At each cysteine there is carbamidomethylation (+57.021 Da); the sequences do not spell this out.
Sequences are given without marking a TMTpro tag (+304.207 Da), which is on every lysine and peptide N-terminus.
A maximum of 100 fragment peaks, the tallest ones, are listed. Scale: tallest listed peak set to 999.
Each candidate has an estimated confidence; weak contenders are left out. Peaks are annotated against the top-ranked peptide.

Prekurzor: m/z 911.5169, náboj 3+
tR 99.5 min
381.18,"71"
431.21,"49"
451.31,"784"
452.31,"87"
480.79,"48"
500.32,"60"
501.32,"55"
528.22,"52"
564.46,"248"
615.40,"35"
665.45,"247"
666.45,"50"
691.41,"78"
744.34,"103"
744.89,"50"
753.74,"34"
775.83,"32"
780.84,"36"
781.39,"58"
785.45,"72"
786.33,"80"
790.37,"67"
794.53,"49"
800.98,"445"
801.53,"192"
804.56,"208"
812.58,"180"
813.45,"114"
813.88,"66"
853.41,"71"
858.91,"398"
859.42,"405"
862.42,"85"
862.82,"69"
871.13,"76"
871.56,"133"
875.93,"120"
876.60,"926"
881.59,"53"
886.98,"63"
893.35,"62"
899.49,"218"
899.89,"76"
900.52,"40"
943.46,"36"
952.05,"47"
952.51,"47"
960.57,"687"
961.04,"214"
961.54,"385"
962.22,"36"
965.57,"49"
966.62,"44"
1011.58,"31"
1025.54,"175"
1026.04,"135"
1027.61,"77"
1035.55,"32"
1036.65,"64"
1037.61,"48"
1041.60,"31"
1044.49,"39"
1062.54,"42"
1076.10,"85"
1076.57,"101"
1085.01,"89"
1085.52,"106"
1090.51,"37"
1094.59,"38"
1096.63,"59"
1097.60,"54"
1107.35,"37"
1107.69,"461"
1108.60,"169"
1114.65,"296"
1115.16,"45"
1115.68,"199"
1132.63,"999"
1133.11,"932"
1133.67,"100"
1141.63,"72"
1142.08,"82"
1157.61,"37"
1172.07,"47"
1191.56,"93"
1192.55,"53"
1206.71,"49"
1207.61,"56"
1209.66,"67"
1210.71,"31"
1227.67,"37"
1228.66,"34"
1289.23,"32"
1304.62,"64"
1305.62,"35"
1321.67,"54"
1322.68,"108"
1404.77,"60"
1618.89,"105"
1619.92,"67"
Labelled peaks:
m/z 451.31: y1
m/z 564.46: y2
m/z 665.45: y3
m/z 812.58: y4
m/z 899.49: y5
m/z 1027.61: y6
m/z 1114.65: y7
m/z 1227.67: y8
m/z 886.98: y13++
m/z 691.41: b4
m/z 804.56: b5
m/z 960.57: b7
m/z 1107.69: b8
m/z 1404.77: b11
m/z 1618.89: b13
m/z 961.04: b16++
m/z 1085.52: b18++
m/z 1141.63: b19++
m/z 794.53: y4-H2O
m/z 881.59: y5-H2O
m/z 1096.63: y7-H2O
m/z 744.34: b12-H2O++
m/z 800.98: b13-H2O++
m/z 952.05: b16-H2O++
m/z 1025.54: b17-H2O++
m/z 1076.10: b18-H2O++
m/z 1132.63: b19-H2O++
m/z 452.31: y1 iso1
m/z 666.45: y3 iso1
m/z 1108.60: b8 iso1
m/z 1228.66: y8 iso1
m/z 1619.92: b13 iso1
Putative peptide: SGEIIGVFPEATISQSFTLK
Posterior probability: 99%
Modifications: only the fixed ones | Formula: C113[13C]14H204N24[15N]4O37 | Mass error: -0.2 ppm | Share of listed intensity explained: 48% | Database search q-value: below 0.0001 | Protein match: 1-acyl-sn-glycerol-3-phosphate acyltransferase (KY5_0900, A0A291Q331) | Protein positions: 108-127 | Taxon: Streptomyces formicae | Neutral mass: 2731.529 Da | Order not shown by the fragments: S1-I4, G6-V7, P9-A11

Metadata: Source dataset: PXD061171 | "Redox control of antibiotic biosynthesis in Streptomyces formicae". Sample source (organism): Streptomyces formicae. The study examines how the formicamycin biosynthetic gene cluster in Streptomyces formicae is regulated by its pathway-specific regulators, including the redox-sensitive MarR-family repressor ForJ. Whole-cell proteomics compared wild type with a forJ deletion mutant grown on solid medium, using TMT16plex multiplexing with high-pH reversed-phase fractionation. Conditions of this sample: material: whole-cell biomass; medium: SFM agar; time: 5 days growth. Proteins were proteolysed with trypsin. These are CID spectra acquired on Orbitrap Eclipse. The fragment scans are low resolution (about ±0.5 m/z).